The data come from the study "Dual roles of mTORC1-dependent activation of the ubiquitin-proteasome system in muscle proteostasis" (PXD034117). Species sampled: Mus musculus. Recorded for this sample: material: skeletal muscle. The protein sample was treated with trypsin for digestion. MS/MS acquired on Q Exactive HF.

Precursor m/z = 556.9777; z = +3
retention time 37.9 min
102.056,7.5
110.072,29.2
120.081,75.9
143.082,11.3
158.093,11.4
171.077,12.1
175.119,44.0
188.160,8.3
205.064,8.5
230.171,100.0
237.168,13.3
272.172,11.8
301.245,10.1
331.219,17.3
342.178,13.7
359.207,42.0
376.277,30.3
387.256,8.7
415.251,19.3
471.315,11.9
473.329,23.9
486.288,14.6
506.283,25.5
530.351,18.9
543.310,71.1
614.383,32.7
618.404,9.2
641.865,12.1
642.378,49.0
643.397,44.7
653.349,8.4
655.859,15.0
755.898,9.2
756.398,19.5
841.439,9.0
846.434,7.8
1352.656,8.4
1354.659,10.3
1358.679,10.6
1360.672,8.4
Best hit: (+229.16)-EFFNGK(+229.16)EPSR [0.99]
Mods: a TMT 6/10/11-plex tag on the N-terminus and a TMT 6/10/11-plex tag on K6 | Elemental formula: C70[13C]8H119N17[15N]2O21 | Mass error: +4.5 ppm | Explained intensity: 40% | Backbone bonds with an ion: 5 of 9 | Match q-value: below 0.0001 | Protein: Endoplasmic reticulum chaperone BiP (Hspa5, P20029) | Residues: 378-387 | Organism: Mus musculus | Residues the ladder does not order: N4-E7, P8-S9
Peak assignments: 102.056 -> Imm-E, 120.081 -> Imm-F, 158.093 -> y1-NH3, 175.119 -> y1, 230.171 -> cleaved tag, 331.219 -> a1, 342.178 -> y3-NH3, 359.207 -> b1, 506.283 -> b2, 653.349 -> b3, 655.859 -> b7(2+)